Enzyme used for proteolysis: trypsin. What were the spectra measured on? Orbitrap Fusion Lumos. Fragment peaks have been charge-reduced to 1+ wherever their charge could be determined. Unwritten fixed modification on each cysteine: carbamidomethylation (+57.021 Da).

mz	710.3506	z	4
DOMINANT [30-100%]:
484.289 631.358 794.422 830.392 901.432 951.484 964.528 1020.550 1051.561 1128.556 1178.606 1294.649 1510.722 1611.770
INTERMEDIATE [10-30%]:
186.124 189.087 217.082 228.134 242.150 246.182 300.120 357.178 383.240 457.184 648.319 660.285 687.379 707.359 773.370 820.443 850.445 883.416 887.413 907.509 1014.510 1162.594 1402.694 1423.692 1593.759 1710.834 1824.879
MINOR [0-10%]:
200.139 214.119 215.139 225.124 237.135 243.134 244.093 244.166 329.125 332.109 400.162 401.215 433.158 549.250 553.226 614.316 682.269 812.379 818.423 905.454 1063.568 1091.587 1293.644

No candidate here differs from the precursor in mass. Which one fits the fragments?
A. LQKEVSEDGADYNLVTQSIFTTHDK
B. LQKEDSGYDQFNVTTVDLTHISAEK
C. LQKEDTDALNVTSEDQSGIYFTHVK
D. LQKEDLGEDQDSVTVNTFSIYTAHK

Answer: C

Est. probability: 99%
Marked peaks:
901.432 → b8
794.422 → y6
1611.770 → y14
1051.561 → y9
964.528 → y8
1510.722 → y13
631.358 → y5
1294.649 → y11
1128.556 → b10
484.289 → y4
830.392 → b7
1014.510 → b9
186.124 → int NV-28
383.240 → y3
883.416 → b8-18
1824.879 → y16
907.509 → y7
1162.594 → y10-17
242.150 → b2
1710.834 → y15
1593.759 → y14-18
1423.692 → y12
228.134 → int LN
246.182 → y2
189.087 → int TS
217.082 → int DT
214.119 → int NV
237.135 → int HV
614.316 → b5
225.124 → b2-17
433.158 → int TSED
332.109 → int DTD
812.379 → b7-18
244.093 → int DQ
200.139 → int LN-28
549.250 → int YFTH